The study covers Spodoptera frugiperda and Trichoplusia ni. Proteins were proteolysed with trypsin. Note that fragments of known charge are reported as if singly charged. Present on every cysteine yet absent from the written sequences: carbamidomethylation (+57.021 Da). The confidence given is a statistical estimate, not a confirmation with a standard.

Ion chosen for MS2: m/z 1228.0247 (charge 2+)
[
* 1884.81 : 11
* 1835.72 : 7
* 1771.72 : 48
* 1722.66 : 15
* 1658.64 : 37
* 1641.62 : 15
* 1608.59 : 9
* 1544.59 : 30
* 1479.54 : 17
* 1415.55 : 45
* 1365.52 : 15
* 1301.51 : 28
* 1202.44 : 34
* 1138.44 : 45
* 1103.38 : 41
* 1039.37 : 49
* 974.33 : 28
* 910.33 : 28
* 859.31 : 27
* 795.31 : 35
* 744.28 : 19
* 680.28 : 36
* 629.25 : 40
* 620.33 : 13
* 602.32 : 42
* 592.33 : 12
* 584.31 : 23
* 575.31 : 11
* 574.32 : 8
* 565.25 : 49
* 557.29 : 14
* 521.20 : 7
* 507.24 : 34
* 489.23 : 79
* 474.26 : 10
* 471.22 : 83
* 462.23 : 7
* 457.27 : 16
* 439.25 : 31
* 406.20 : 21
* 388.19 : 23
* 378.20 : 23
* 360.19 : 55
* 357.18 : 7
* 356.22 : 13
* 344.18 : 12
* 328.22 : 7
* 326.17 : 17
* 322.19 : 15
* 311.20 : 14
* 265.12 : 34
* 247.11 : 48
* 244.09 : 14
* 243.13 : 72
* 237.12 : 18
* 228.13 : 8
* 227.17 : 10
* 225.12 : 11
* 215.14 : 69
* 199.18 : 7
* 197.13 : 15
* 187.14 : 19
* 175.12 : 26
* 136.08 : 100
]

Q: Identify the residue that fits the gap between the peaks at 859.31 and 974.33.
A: The gap equals 115.02 and corresponds to aspartate (D), which has a residue mass of 115.03.

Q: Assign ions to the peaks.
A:
- y1 +R, 175.12
- y2 +F, 322.19
- y4 +CM[Oxidation], 629.25
- y5 +D, 744.28
- y6 +D, 859.31
- y7 +D, 974.33
- y8 +E, 1103.38
- y9 +V, 1202.44
- y10 +Y, 1365.52
- y11 +N, 1479.54
- y12 +E, 1608.59
- y14 +LN, 1835.72
- b2 +EL, 243.13
- b3 +Y, 406.20
- b4 +T, 507.24
- b5 +L, 620.33
- y4-CH4SO, 565.25
- y5-CH4SO, 680.28
- y6-CH4SO, 795.31
- y7-CH4SO, 910.33
- y8-CH4SO, 1039.37
- y9-CH4SO, 1138.44
- y10-CH4SO, 1301.51
- y11-CH4SO, 1415.55
- y12-CH4SO, 1544.59
- y13-CH4SO, 1658.64
- y14-CH4SO, 1771.72
- y15-CH4SO, 1884.81
- b2-H2O, 225.12
- b3-H2O, 388.19
- b4-H2O, 489.23
- b5-H2O, 602.32
- a2, 215.14
- a3, 378.20
- a5, 592.33
- int(LL-CO), 199.18
- int(LL), 227.17
- int(LN), 228.13
- int(YT-CO), 237.12
- int(NE), 244.09
- int(YT-H2O), 247.11
- int(YT), 265.12
- int(TLL), 328.22
- int(LNE), 357.18
- int(LNEN), 471.22
- int(NENY), 521.20
- imm. Y, 136.08

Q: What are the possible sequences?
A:
- ELYTLLNENYVEDDDCM[Oxidation]FR: very high

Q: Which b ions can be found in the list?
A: b2, b3, b4 and b5.

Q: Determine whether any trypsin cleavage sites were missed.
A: No site was missed.

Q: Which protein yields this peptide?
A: Glycylpeptide N-tetradecanoyltransferase (LOC118279516, A0A2H1WVX7, Spodoptera frugiperda), residues 146 to 164.

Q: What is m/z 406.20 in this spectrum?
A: m/z 406.20: b3, the first 3 residues (ELY), charge 1+.